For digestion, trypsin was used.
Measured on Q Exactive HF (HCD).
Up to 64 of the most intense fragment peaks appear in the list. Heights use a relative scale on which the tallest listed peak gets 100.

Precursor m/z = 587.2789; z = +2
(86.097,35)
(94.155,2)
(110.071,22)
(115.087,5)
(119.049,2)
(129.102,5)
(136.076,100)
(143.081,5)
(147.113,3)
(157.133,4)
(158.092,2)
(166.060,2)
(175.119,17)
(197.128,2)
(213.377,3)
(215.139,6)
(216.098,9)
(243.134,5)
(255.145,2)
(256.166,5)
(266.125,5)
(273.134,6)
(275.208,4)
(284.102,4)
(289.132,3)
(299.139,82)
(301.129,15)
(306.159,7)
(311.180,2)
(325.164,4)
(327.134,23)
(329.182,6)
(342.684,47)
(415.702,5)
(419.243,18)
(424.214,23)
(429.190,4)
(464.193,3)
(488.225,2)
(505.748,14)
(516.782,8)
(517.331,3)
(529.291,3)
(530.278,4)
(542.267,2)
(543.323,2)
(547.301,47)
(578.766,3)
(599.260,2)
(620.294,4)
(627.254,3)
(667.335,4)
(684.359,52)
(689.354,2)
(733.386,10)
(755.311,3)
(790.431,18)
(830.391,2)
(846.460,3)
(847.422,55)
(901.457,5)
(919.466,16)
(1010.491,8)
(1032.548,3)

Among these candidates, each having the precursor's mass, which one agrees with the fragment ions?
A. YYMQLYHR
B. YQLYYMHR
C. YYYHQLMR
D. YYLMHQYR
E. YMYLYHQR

(C)
Matched b and y ions by option: 6 for A, 3 for B, 13 for C, 6 for D and 3 for E.

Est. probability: 99%
Fragment ions:
- 86.097: imm(L/I)
- 110.071: imm(H)
- 136.076: imm(Y)
- 158.092: y1-NH3
- 175.119: y1
- 266.125: int(HQ)
- 273.134: int(YH-CO)
- 289.132: y2-NH3
- 299.139: a2
- 301.129: int(YH)
- 306.159: y2
- 327.134: b2
- 342.684: y5++
- 415.702: y6-NH3++
- 419.243: y3
- 424.214: y6++
- 429.190: int(YHQ)
- 464.193: int(YYH)
- 505.748: y7++
- 529.291: y4-H2O
- 530.278: y4-NH3
- 547.301: y4
- 578.766: precursor-NH3++
- 599.260: a4
- 627.254: b4
- 667.335: y5-NH3
- 684.359: y5
- 755.311: b5
- 830.391: y6-NH3
- 847.422: y6
- 1010.491: y7